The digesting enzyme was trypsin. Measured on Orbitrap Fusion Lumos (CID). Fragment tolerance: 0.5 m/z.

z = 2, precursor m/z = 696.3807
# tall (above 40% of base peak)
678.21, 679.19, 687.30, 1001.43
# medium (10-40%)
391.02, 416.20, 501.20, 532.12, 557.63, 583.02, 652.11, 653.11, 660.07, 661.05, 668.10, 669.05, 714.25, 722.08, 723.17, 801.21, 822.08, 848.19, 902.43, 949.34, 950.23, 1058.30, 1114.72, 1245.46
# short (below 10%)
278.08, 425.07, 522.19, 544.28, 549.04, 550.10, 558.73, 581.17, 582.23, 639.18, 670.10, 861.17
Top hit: NYIVTSGLKPGDK
Probability correct: 99%
Formula: C62H102N16O20
Theoretical neutral mass: 1390.7456 Da
Mass error: +0.9 ppm
Explained intensity: 64%
Cleavages seen: 8 of 12
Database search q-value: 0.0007
Order not fixed by the main ion series: N1-Y2, G7-L8, P10-D12
Explained peaks: 278.08 = b2, 391.02 = b3, 416.20 = y4, 501.20 = y10 2+, 544.28 = y5, 557.63 = y11 2+, 639.18 = y6-H2O or y12 2+, 660.07 = b6-H2O, 678.21 = b6, 679.19 = b6 iso1, 687.30 = parent-H2O 2+, 714.25 = y7, 801.21 = y8, 848.19 = b8, 902.43 = y9, 1001.43 = y10, 1114.72 = y11, 1245.46 = b12